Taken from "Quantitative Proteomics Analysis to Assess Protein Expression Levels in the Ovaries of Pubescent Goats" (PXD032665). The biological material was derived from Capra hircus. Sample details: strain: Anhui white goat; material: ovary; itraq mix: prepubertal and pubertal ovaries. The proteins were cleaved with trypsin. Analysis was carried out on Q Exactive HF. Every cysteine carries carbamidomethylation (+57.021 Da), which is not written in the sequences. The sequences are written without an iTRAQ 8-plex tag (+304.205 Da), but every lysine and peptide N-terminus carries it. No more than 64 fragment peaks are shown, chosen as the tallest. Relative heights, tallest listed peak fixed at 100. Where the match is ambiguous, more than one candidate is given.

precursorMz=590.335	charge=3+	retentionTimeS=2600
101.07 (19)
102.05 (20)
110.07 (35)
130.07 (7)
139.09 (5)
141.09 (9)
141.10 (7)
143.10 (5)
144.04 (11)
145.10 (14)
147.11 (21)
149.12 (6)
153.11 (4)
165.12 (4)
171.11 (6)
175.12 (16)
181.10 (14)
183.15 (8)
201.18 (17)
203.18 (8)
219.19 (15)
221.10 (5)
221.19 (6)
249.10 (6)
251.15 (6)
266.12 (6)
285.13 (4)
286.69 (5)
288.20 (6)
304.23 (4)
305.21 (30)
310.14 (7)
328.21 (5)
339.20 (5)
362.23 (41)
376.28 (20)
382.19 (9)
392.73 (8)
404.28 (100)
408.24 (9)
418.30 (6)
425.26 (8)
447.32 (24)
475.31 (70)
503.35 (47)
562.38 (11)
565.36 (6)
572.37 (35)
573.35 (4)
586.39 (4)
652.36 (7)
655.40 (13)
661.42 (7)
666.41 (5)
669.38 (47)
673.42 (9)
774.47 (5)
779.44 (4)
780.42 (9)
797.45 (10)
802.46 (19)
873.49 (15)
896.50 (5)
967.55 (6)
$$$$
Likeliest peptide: GLPTEAVQPFHLR
Est. probability: 0.99
Runners-up: nothing close
Modifications: only the fixed ones
Calculated monoisotopic mass: 1767.9939 Da
Explained intensity: 53%
Cleavages seen: 11 of 12
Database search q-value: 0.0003
Neutral mass: 1767.983 Da
Fragment assignments: immonium Q 101.07, immonium E 102.05, immonium H 110.07, int. AV 171.11, y1 175.12, int. HL 251.15, int. FH 285.13, y2 288.20, intact tag 305.21, b1 362.23, int. PFH 382.19, y3-17 408.24, y3 425.26, a2 447.32, b2 475.31, b3 572.37, y5-17 652.36, b4-18 655.40, y5 669.38, b4 673.42, y6-17 780.42, y6 797.45, b5 802.46, b6 873.49, y7 896.50, y8 967.55